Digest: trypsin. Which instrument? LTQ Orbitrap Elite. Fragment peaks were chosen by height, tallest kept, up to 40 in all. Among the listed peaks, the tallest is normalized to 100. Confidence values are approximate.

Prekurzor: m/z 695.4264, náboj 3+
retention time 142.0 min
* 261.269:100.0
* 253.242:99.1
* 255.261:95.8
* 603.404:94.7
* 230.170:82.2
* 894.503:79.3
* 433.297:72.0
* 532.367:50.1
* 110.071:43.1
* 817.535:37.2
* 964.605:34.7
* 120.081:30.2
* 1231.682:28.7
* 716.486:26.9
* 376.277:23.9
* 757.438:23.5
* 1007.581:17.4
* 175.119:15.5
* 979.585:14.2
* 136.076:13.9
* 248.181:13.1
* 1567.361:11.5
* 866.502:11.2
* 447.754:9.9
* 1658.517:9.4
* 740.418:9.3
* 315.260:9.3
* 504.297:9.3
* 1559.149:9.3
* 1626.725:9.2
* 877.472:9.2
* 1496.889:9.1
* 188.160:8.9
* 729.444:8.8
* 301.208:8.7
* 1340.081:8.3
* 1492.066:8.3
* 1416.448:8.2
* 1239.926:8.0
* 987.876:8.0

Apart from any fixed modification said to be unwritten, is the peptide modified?
Modified: yes (a TMT 6/10/11-plex tag on the N-terminus and a TMT 6/10/11-plex tag on K14).

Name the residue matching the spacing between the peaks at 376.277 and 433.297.
With a residue mass of 57.021, glycine (G) matches the gap of 57.020.

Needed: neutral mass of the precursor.
It comes to 2083.257 Da, via (m/z − 1.00728) × 3.

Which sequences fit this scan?
(tmt)-RIEEHILFTIAVGK(tmt), probability 99%

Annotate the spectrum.
376.28 is y1, 433.30 is y2, 532.37 is y3, 603.40 is y4, 716.49 is y5, 817.54 is y6, 964.61 is y7, 757.44 is b4, 894.50 is b5, 447.75 is b5(2+), 1007.58 is b6, 504.30 is b6(2+), 740.42 is b4-NH3, 877.47 is b5-NH3, 729.44 is a4, 866.50 is a5, 979.59 is a6, 110.07 is Imm-H, 120.08 is Imm-F, 230.17 is tag ion

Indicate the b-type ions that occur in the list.
b4, b5 and b6.

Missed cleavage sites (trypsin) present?
Missed after R1; count 1.

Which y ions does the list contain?
y1, y2, y3, y4, y5, y6 and y7.

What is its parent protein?
Uncharacterized protein (MGAL_10B083169, A0A8B6CU91), residues 130 to 143.